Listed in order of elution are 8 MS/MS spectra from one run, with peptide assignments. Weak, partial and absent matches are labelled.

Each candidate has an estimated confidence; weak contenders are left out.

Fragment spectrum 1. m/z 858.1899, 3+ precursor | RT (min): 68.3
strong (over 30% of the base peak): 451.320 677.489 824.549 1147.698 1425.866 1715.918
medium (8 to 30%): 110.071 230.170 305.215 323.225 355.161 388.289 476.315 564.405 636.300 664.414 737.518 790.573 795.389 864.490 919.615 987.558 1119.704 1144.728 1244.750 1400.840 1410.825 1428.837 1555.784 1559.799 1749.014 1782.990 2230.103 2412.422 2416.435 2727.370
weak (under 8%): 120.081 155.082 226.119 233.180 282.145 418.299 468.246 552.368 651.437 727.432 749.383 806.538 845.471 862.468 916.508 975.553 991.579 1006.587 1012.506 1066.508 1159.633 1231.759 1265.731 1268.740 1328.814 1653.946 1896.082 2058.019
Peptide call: (+304.21)-K(+304.21)SPPEPPSPQEILIK(+304.21)
Conf.: 0.99
Fragment annotation: 226.12 PQ internal; 282.15 SPP internal; 305.22 tag ion; 355.16 PQE internal; 451.32 y1; 468.25 PQEI internal; 564.41 y2; 636.30 PPSPQE internal; 677.49 y3; 737.52 b1; 790.57 y4; 806.54 b2-H2O; 824.55 b2; 919.62 y5; 1119.70 a5; 1144.73 y7; 1147.70 b5; 1231.76 y8; 1244.75 b6; 1328.81 y9; 1400.84 a8; 1410.83 b8-H2O; 1425.87 y10; 1428.84 b8; 1653.95 b10; 1749.01 y13; 1782.99 b11; 1896.08 b12

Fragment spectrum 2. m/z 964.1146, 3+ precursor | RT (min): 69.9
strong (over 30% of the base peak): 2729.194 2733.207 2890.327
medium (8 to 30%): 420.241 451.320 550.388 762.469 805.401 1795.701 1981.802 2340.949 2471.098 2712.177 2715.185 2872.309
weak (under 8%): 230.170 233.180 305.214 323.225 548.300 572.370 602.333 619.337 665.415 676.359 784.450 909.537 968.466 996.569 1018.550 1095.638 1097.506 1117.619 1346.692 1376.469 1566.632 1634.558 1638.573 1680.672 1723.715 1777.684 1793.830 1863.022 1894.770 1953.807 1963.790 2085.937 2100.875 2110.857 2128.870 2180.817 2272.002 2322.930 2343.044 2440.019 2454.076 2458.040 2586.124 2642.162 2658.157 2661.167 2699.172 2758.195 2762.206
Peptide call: (+304.21)-DQAGEYEC(+57.02)SAENDVSFPDVK(+304.21) + a sodium ion in place of a proton (+21.982 Da) (site open)
Conf.: 0.90
Fragment annotation: 305.21 tag ion; 420.24 b1; 451.32 y1; 548.30 b2; 550.39 y2; 619.34 b3; 665.42 y3; 676.36 b4; 762.47 y4; 805.40 b5; 909.54 y5; 968.47 b6; 996.57 y6; 1095.64 y7; 1097.51 b7; 1346.69 y9; 1777.68 b13-H2O; 1793.83 y13; 1795.70 b13; 1894.77 b14; 1953.81 a15; 1963.79 b15-H2O; 1981.80 b15; 2085.94 y15; 2100.88 a16; 2110.86 b16-H2O; 2128.87 b16; 2272.00 y17; 2322.93 b18-H2O; 2340.95 b18; 2343.04 y18; 2440.02 b19; 2454.08 y19-NH3; 2471.10 y19; 2890.33 precursor

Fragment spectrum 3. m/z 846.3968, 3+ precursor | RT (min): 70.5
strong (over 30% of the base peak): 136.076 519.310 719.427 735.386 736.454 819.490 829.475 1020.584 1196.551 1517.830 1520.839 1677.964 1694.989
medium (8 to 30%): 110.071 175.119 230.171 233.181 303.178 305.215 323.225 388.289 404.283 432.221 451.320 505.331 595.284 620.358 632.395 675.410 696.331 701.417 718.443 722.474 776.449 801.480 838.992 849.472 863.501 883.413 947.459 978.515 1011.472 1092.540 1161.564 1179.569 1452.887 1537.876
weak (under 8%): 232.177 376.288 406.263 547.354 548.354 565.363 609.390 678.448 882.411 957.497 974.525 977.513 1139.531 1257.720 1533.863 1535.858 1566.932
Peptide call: (+304.21)-TVN(+0.98)DLEDSYGQQWTYEQR
Conf.: 0.99
Fragment annotation: 136.08 Y immonium; 175.12 y1; 303.18 y2; 305.22 tag ion; 406.26 b1; 432.22 y3; 505.33 b2; 595.28 y4; 620.36 b3; 696.33 y5; 735.39 b4; 882.41 y6; 977.51 b6; 1092.54 b7; 1161.56 b8-H2O; 1179.57 b8

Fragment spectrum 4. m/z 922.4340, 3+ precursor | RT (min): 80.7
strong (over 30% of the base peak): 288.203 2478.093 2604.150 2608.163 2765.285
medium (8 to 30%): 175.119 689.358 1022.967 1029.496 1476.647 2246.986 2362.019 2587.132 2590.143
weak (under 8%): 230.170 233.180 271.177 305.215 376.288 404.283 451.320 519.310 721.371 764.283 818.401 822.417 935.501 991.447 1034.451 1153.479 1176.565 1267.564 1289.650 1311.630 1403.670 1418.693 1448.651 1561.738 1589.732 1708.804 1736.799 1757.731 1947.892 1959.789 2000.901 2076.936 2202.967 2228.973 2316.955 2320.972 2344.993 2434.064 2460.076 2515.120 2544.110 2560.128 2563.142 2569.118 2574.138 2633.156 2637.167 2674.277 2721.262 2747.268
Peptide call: (+304.21)-VDSDTLC(+57.02)TEEIFPNEGAGTDLR and a sodium ion in place of a proton (+21.982 Da), position not fixed by the fragments
Conf.: 0.90
Fragment annotation: 175.12 y1; 271.18 y2-NH3; 288.20 y2; 305.22 tag ion; 376.29 a1; 404.28 b1; 519.31 b2; 689.36 y7; 721.37 b4; 818.40 y8; 822.42 b5; 935.50 b6; 1022.97 y18++; 1029.50 y10; 1176.57 y11; 1289.65 y12; 1418.69 y13; 1448.65 a10; 1476.65 b10; 1561.74 a11; 1589.73 b11; 1708.80 a12; 1736.80 b12; 1947.89 b14; 2076.94 b15; 2228.97 y20-H2O; 2246.99 y20; 2344.99 y21-NH3; 2362.02 y21; 2460.08 b20-H2O; 2478.09 b20; 2574.14 b21-NH3; 2765.29 precursor

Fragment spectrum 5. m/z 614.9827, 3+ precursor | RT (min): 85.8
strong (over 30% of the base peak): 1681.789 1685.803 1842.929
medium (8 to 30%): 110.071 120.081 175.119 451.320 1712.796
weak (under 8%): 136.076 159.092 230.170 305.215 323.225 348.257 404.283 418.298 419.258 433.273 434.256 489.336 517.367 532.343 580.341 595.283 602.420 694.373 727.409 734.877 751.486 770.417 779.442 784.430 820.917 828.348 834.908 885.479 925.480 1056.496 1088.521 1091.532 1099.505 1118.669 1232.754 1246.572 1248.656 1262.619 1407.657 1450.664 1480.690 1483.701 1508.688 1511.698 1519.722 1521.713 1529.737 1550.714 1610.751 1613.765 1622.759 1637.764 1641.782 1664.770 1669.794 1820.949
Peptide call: (+304.21)-AGFFGTIVEYGAER and a sodium ion in place of a proton (+21.982 Da), position not fixed by the fragments
Conf.: 0.75
Fragment annotation: 120.08 F immonium; 136.08 Y immonium; 175.12 y1; 305.22 tag ion; 348.26 a1; 433.27 b2; 580.34 b3; 595.28 y5; 727.41 b4; 784.43 b5; 828.35 y7-NH3; 885.48 b6; 1099.51 y10-NH3; 1246.57 y11-NH3; 1248.66 b9; 1450.66 y13-NH3; 1842.93 precursor

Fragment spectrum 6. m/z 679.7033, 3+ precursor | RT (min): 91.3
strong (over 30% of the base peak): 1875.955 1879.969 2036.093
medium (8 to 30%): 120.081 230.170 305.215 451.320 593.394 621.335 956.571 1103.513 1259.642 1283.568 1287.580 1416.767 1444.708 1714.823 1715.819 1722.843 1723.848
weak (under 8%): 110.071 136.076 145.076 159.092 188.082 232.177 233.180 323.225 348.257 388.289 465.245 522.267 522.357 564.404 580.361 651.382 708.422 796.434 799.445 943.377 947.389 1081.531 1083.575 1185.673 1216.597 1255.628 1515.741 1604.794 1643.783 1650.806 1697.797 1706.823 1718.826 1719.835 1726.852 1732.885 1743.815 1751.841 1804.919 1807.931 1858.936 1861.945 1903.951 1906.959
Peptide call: (+304.21)-C(+57.02)GVPFTDLLDAAK(+304.21) + a sodium ion in place of a proton (+21.982 Da) (site open)
Conf.: 0.90
Fragment annotation: 120.08 F immonium; 305.22 tag ion; 451.32 y1; 465.25 b1; 522.27 b2; 522.36 y2; 593.39 y3; 621.34 b3; 708.42 y4; 1103.51 b7; 1216.60 b8; 1416.77 y10; 1444.71 b10; 1515.74 b11

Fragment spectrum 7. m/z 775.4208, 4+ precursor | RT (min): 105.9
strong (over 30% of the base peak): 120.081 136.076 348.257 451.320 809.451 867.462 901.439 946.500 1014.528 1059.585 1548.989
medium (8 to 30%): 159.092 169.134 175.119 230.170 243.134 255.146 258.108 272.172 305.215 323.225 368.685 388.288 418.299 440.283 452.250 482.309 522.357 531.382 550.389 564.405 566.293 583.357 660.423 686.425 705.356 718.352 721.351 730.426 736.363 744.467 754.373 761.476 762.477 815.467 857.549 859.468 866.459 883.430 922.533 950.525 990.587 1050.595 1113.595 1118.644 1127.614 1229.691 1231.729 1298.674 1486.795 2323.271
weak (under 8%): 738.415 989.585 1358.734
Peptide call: (+304.21)-GM(+15.99)GSTFIVQGVTLGAEGIISEFTPLPR with an M+1 precursor
Conf.: 0.99
Fragment annotation: 120.08 F immonium; 175.12 y1; 255.15 y2-NH3; 258.11 GAE internal; 272.17 y2; 305.22 tag ion; 482.31 y4; 566.29 b3; 583.36 y5; 730.43 y6; 736.36 b5-H2O; 754.37 b5; 859.47 y7; 883.43 b6-H2O; 901.44 b6; 946.50 y8; 950.53 b7-CH4SO; 1014.53 b7; 1059.59 y9; 1113.60 b8; 1229.69 y11; 1298.67 b10; 1358.73 y12; 1486.80 y14

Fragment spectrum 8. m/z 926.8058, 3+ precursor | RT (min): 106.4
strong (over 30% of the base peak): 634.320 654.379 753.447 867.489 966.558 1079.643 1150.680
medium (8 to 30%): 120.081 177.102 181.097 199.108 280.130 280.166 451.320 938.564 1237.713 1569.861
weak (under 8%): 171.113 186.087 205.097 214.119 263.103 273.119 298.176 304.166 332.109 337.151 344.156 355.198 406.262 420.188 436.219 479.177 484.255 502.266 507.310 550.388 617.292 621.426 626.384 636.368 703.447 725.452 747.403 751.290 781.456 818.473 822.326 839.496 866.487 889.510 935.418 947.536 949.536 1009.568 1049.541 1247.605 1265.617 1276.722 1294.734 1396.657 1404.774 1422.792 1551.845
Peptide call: (+304.21)-TTFVNVIASGQFSEDMIPTVGFN
Conf.: 0.99
Fragment annotation: 120.08 F immonium; 171.11 PT-CO internal; 177.10 GF-CO internal; 181.10 PT-H2O internal; 186.09 GQ internal; 199.11 PT internal; 205.10 GF internal; 214.12 VN internal; 263.10 y2-NH3; 273.12 SGQ internal; 280.13 y2; 280.17 PTV-H2O internal; 298.18 PTV internal; 304.17 VGF internal; 332.11 SED internal; 337.15 y3; 344.16 ASGQ internal; 355.20 PTVG internal; 406.26 b1; 420.19 SGQF internal; 436.22 y4; 479.18 FSED internal; 502.27 PTVGF internal; 507.31 b2; 617.29 y6-NH3; 626.38 a3; 634.32 y6; 636.37 b3-H2O; 654.38 b3; 725.45 a4; 747.40 y7; 753.45 b4; 839.50 a5; 867.49 b5; 938.56 a6; 949.54 b6-NH3; 966.56 b6; 1079.64 b7; 1150.68 b8; 1237.71 b9; 1276.72 b10-H2O; 1294.73 b10; 1404.77 b11-H2O; 1422.79 b11; 1551.85 b12-H2O; 1569.86 b12

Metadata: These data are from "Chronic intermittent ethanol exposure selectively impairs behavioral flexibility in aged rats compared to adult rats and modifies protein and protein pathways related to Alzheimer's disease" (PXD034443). The sample derives from Rattus norvegicus. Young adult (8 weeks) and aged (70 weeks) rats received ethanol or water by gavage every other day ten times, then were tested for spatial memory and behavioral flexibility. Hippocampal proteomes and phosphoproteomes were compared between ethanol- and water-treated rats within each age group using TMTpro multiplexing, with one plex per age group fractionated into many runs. Sample details: material: hippocampus; time: aged (70 weeks old at start); tmt mix: ethanol gavage and water gavage rats; fraction: 9. Enzyme: trypsin. Instrument: Q Exactive HF.